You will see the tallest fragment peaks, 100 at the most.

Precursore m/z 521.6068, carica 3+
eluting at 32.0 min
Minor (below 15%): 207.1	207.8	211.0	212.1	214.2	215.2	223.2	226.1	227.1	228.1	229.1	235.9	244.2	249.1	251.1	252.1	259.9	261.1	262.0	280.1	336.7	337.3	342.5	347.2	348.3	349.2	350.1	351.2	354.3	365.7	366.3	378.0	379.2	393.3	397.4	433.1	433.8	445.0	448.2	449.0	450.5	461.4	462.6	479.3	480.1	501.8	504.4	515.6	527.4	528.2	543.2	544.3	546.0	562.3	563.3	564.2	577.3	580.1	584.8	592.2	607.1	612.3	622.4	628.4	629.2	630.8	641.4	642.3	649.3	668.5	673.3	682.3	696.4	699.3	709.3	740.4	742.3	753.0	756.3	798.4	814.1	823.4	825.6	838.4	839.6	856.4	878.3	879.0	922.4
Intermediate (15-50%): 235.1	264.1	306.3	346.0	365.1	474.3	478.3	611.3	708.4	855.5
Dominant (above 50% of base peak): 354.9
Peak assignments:
261.1 y2 +NK
474.3 y4 +NV
611.3 y5 +H
306.3 y5++
708.4 y6 +P
354.9 y6++
823.4 y7 +D
922.4 y8 +V
228.1 b2 +LN
365.1 b3 +H
478.3 b4 +I
641.4 b5 +Y
740.4 b6 +V
855.5 b7 +D
337.3 a3
479.3 b4 M+1
612.3 y5 M+1
642.3 b5 M+1
709.3 y6 M+1
856.4 b7 M+1
Call: LNHIYVDPHNVNK
Estimated probability: 99%
Mass error: -1.0 ppm
Backbone bonds with an ion: 9 of 12
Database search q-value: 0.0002
Observed mass: 1561.799 Da

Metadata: The material is from Arabidopsis thaliana. Recorded for this sample: genotype: DCS6 overexpression (YFP tag); treatment: immunoprecipitation bait DCS6 (YFP tag). The peptides come from proteins digested with trypsin. Data were collected with HCD fragmentation on Orbitrap Fusion. MS2 resolution: low (0.5 m/z tolerance).